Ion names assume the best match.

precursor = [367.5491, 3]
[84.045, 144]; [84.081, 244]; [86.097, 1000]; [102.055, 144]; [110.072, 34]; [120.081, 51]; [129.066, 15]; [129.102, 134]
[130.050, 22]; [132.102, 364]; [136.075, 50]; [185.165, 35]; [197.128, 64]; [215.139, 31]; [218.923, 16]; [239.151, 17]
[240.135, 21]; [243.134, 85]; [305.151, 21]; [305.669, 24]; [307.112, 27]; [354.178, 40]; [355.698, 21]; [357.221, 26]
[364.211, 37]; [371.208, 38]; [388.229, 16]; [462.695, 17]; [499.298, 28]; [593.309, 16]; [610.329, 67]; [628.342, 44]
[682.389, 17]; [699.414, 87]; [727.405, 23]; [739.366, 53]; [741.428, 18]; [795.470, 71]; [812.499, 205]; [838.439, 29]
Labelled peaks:
132.102 → y1
371.208 → b3
499.298 → b4
628.342 → b5
727.405 → b6
364.211 → b6++
243.134 → y2-H2O
239.151 → b2-H2O
240.135 → b2-NH3
120.081 → b2-H2O++
354.178 → b3-NH3
610.329 → b5-H2O
305.669 → b5-H2O++
355.698 → b6-NH3++
699.414 → a6
84.045 → immonium E-H2O
84.081 → immonium K-NH3
86.097 → immonium L/I
102.055 → immonium E
Possible peptides:
1. KQNKEVLEL (99%)
Elemental formula: C48H85N13O16 | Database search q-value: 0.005 | Measured neutral mass: 1099.625 Da | Residues whose order the peaks leave open: K1-N3, L7-E8

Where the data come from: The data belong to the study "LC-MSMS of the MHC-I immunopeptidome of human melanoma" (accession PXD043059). Sample organism: Homo sapiens. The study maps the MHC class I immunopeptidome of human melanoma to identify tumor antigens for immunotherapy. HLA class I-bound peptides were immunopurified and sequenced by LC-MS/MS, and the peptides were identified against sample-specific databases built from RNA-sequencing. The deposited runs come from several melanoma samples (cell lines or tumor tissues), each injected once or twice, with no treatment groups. Recorded for this sample: extract: MHC class I immunoprecipitated peptides. There was no protease digestion in this experiment. The instrument was orbitrap.